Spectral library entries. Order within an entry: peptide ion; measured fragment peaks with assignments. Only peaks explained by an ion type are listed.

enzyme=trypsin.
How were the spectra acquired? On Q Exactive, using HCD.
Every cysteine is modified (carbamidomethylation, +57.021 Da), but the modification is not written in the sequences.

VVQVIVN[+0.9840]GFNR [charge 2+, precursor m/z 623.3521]
86.097 52 L/I immonium
101.071 48 Q immonium
120.081 25 F immonium
171.149 54 a2
175.119 16 y1
199.144 35 b2
200.139 17 VQ-CO internal
213.160 5 VI internal
228.134 32 VQ internal
327.203 100 b3
341.218 6 QVI internal
398.278 7 a4
426.272 31 b4
440.287 5 VQVI internal
493.252 50 y4
539.354 7 b5
608.279 50 y5
707.348 81 y6
820.431 100 y7
919.499 69 y8
1030.530 13 y9-NH3
1047.558 34 y9
Match probability: 99%

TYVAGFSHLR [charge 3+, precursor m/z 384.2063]
86.097 12 L/I immonium
101.072 10 AG-CO internal
110.072 4 H immonium
120.081 24 F immonium
129.066 3 AG internal
136.076 27 Y immonium
143.118 23 VA-CO internal
171.113 14 VA internal
175.119 13 y1
177.102 5 GF-CO internal
205.098 2 GF internal
213.134 2 y3²⁺
228.135 5 VAG internal
235.144 14 YV-CO internal
237.124 100 a2
256.651 6 y4²⁺
263.139 4 YV internal
265.119 17 b2
288.203 7 y2
330.185 9 y5²⁺
358.696 21 y6²⁺
394.214 30 y7²⁺
425.262 8 y3
443.748 7 y8²⁺
512.294 22 y4
659.363 6 y5
699.360 2 y6-NH3
716.384 36 y6
787.421 28 y7
Match probability: 99%

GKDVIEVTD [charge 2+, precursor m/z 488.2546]
72.082 46 V immonium
74.061 73 T immonium
84.045 8 E-H2O immonium
84.082 24 K-NH3 immonium
86.097 57 L/I immonium
88.040 11 D immonium
102.056 6 E immonium
116.035 7 y1-H2O
134.045 52 y1
169.098 5 b2-NH3
173.129 8 VT-CO internal
186.124 14 b2
187.108 4 DV-CO internal
201.124 22 VT internal
215.103 6 DV internal
215.139 5 IE-CO internal
217.082 15 y2-H2O
229.119 5 EV internal
235.093 100 y2
243.134 6 IE internal
301.152 9 b3
316.150 5 y3-H2O
328.186 5 DVI internal
334.160 7 y3
342.203 4 VIE internal
372.223 4 a4
400.219 14 b4
421.734 7 b8²⁺
457.229 8 DVIE internal
479.244 5 prec-H2O²⁺
485.312 7 a5
513.303 15 b5
614.350 4 a6
642.346 21 b6
713.416 5 a7
741.415 24 b7
Match probability: 99%